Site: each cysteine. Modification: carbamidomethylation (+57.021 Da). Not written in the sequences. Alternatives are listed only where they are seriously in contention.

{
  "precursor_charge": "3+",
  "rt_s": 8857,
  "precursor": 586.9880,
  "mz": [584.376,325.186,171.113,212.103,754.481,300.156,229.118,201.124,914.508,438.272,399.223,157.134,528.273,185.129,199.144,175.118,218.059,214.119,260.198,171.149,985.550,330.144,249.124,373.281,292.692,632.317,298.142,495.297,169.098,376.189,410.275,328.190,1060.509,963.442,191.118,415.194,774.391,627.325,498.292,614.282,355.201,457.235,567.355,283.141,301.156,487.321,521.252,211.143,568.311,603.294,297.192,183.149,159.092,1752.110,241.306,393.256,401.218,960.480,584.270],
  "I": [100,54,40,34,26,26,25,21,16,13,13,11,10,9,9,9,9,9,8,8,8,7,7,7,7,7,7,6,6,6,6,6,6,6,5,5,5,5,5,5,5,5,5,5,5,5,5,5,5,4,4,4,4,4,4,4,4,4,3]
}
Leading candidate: GIEVVEFACGIPNLLK (confident, 99%)
Calculated monoisotopic mass: 1757.9386 Da | Backbone bonds with an ion: 11 of 15 | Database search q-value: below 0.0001 | From protein: methylmalonate-semialdehyde dehydrogenase (CoA acylating) (mmsA, Q1LRY4) | Protein's organism: Cupriavidus metallidurans | Neutral mass: 1757.942 Da
Peak annotations:
* 171.11 = b2
* 171.15 = VV-CO internal
* 183.15 = IP-CO internal
* 199.14 = VV internal
* 201.12 = EV-CO internal
* 211.14 = IP internal
* 212.10 = PN internal
* 218.06 = CG internal
* 229.12 = EV internal
* 260.20 = y2
* 292.69 = y5^2
* 300.16 = b3
* 325.19 = IPN internal
* 373.28 = y3
* 376.19 = VEF internal
* 399.22 = b4
* 438.27 = IPNL internal
* 487.32 = y4
* 498.29 = b5
* 567.36 = y5-NH3
* 584.38 = y5
* 754.48 = y7
* 914.51 = y8
* 985.55 = y9

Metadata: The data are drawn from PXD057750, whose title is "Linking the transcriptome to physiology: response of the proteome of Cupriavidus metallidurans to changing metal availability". Species: Cupriavidus metallidurans CH34. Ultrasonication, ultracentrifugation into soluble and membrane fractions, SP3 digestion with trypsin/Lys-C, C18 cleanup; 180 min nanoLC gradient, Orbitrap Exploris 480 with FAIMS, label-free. Experimental condition: medium: Tris-buffered mineral salt medium with sodium gluconate. enzyme=trypsin. Note that the data were acquired on Orbitrap Exploris 480 with HCD fragmentation.